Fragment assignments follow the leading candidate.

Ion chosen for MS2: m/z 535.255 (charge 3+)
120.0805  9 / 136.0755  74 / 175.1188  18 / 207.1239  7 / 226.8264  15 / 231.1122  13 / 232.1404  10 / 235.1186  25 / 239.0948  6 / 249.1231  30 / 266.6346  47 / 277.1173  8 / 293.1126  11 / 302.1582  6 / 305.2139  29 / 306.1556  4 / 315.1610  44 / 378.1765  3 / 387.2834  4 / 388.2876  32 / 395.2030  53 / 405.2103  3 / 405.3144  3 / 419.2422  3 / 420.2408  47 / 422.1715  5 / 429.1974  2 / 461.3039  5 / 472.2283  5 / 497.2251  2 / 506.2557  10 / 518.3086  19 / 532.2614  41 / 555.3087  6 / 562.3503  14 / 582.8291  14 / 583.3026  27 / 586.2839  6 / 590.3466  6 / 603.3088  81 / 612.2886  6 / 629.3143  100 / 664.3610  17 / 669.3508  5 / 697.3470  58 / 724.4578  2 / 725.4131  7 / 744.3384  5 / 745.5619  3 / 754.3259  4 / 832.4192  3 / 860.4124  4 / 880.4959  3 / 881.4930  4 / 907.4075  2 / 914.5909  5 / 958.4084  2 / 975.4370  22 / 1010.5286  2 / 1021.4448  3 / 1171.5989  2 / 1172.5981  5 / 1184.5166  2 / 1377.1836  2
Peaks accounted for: 629.31 [y5], 136.08 [imm Y], 697.35 [b3], 395.20 [y3], 266.63 [y4(2+)], 420.24 [b1], 315.16 [y5(2+)], 532.26 [y4], 305.21 [tag ion], 583.30 [b2], 235.12 [int(PH)], 975.44 [b5], 175.12 [y1], 232.14 [y2], 207.12 [int(PH-CO)], 555.31 [a2], 612.29 [y5-NH3], 669.35 [a3], 744.34 [y6], 860.41 [b4], 378.18 [y3-NH3], 832.42 [a4], 1021.44 [y8], 1184.52 [y9], 907.41 [y7], 958.41 [b5-NH3]
Interpretation: (tmtpro)-DYNYDPHYGR
Probability: 99%
Modified residues: a TMTpro tag on the N-terminus; Elemental formula: C66[13C]7H99N17[15N]2O22; Bonds covered: 9 of 9; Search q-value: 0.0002; Neutral mass: 1602.743 Da; Order not fixed by the main ion series: none

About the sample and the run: Proteins were proteolysed with trypsin. Spectrometer: Orbitrap Fusion Lumos.